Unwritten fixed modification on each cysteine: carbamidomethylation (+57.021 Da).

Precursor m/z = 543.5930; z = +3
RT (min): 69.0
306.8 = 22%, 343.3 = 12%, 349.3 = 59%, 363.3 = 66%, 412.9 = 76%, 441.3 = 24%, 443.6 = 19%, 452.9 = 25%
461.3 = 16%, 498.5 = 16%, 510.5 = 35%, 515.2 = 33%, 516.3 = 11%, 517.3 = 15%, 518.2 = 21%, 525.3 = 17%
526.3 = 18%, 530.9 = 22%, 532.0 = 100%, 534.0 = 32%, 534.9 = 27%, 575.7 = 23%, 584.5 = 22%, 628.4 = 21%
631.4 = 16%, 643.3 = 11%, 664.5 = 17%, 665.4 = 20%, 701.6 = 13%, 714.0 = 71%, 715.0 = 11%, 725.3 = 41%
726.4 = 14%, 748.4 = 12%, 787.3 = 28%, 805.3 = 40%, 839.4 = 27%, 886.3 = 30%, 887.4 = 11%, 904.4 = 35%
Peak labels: y4 461.3, y7 +DTA 748.4, y8 +G 805.3, y9 +V 904.4, y9++ 452.9, b4 515.2, b5++ +P 306.8, b6 +I 725.3, b6++ 363.3, b7++ +V 412.9, b8++ +G 441.3, b12++ 628.4, y8-H2O 787.3, y9-H2O++ 443.6, b11-H2O++ 575.7, b4 iso1 516.3, b6 iso1 726.4
Candidate: RDENPIVGDTASFAH
Est. probability: 99%
Other contenders: none
Modifications: none
Formula: C69H105N21O25
Calculated mass: 1627.7590 Da
Error: -1.2 ppm
Bond coverage: 7 of 14

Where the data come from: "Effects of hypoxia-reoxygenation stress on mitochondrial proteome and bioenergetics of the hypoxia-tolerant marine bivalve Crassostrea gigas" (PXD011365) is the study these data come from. Origin (species): Magallana gigas. Peptides were generated by digestion with trypsin. Fragmentation was done with CID. Fragment masses are of low resolution, good to about 0.5 m/z.